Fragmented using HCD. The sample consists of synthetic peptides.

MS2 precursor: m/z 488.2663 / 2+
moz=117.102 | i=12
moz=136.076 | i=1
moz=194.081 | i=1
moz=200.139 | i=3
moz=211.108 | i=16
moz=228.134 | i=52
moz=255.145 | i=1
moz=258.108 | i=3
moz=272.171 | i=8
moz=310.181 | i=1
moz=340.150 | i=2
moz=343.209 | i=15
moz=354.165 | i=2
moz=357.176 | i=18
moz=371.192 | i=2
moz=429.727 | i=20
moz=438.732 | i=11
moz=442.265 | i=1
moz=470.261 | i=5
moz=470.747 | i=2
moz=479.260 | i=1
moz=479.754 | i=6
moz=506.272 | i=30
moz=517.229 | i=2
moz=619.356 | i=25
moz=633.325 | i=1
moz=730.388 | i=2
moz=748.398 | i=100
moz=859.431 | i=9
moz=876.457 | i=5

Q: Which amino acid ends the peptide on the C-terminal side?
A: Arginine, symbol R.

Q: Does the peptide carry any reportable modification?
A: No, none.

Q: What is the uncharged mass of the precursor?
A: M = (m/z − 1.00728) × 2 = 974.518 Da.

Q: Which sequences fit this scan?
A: VQELYAPR (near certain)

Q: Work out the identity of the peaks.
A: immonium Y = 136.076, a2 = 200.139, b2-NH3 = 211.108, b2 = 228.134, y2-NH3 = 255.145, int QE = 258.108, y2 = 272.171, y5 2+ = 310.181, b3-NH3 = 340.150, y3 = 343.209, b3 = 357.176, int QEL = 371.192, y7-H2O 2+ = 429.727, y7 2+ = 438.732, a4 = 442.265, b4 = 470.261, p-H2O 2+ = 479.260, p-NH3 2+ = 479.754, y4 = 506.272, y5 = 619.356, b5 = 633.325, y6-H2O = 730.388, y6 = 748.398, y7-NH3 = 859.431, y7 = 876.457